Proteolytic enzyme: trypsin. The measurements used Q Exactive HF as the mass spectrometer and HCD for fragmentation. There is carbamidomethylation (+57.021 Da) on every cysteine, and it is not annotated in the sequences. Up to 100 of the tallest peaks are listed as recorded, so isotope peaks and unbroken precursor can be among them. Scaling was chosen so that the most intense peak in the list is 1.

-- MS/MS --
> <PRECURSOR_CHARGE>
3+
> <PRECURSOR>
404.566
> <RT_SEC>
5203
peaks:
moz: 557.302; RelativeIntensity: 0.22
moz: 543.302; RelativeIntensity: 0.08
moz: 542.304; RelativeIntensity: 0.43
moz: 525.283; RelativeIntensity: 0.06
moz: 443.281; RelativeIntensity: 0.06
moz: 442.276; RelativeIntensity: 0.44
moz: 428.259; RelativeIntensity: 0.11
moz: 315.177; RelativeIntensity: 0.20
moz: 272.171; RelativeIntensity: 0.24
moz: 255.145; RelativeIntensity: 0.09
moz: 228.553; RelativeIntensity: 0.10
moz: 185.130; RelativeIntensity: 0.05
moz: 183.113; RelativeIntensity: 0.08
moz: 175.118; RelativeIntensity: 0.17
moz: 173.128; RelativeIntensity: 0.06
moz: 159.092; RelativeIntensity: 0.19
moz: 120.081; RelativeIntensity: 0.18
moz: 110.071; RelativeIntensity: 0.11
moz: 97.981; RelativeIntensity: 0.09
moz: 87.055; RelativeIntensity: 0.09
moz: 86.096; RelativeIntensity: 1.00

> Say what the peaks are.
175.118 (y1 +R), 272.171 (y2 +P), 442.276 (y4 +GL), 557.302 (y5 +D), 315.177 (b3 +RGT), 428.259 (b4 +I), 542.304 (b5 +N), 255.145 (y2-NH3), 86.096 (Imm-L/I), 87.055 (Imm-N), 443.281 (y4 13C)

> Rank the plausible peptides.
  RGTINLDGLPR, almost certain

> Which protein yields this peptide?
Phosphoenolpyruvate carboxykinase [GTP] (pck-1, O44906), residues 590 to 600.

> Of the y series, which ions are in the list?
y1, y2, y4 and y5.

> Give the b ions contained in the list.
b3, b4 and b5.